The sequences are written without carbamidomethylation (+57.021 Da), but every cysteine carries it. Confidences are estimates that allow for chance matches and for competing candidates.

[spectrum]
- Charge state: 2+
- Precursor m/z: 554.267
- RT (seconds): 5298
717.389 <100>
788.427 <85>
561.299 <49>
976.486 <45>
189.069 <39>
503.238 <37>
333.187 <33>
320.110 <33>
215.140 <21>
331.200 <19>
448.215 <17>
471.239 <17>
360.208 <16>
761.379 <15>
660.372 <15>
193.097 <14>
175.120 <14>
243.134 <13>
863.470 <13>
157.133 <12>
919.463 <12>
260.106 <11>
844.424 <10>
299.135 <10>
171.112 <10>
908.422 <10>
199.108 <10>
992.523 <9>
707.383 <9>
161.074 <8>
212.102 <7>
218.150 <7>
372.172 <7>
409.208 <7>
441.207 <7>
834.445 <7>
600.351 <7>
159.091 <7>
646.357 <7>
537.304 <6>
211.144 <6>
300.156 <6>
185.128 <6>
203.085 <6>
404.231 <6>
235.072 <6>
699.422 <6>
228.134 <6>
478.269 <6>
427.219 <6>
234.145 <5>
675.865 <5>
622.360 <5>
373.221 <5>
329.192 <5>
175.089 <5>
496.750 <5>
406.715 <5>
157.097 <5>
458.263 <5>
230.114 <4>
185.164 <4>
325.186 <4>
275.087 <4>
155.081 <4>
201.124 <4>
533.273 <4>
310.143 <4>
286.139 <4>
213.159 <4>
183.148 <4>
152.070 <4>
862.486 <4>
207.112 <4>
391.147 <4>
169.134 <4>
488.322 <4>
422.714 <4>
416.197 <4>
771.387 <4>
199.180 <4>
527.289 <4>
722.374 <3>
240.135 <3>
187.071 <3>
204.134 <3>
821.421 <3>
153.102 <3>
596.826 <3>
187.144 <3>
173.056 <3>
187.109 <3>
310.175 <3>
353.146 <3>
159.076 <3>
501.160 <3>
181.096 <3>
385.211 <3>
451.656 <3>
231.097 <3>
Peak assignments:
ion	m/z
internal GV	157.097
internal SA	159.076
a2	161.074
internal MA-CO	175.089
y1	175.120
internal VL-CO	185.164
b2	189.069
internal MA	203.085
internal VL	213.159
internal AGV	228.134
internal GMA	260.106
b3	320.110
y3	333.187
internal GVLD	385.211
b4	391.147
y4	448.215
y5	561.299
y6	660.372
y7	717.389
y8	788.427
y9	919.463
y10	976.486
Candidates, best first:
1) MGMAGVLDSAR, 99%
Mods: none
Theoretical neutral mass: 1106.5212 Da
Intensity explained: 49%
Bonds covered: 9 of 10
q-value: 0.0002
Protein: Malate dehydrogenase 1 (mdh1, O67655)
Taxon: Aquifex aeolicus
Stretches of unproven order: S9-A10

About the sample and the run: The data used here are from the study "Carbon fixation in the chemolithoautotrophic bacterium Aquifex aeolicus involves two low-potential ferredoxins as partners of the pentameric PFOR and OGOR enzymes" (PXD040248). Species of origin: Aquifex aeolicus. Sample details: strain: VF5; material: cells; medium: SME mineral medium with thiosulfate under H2/CO2; time: late exponential phase; extract: total protein extract (5% SDS), S-Trap digestion. Digested with trypsin. The fragmentation method was HCD, and the measurements were made on Q Exactive.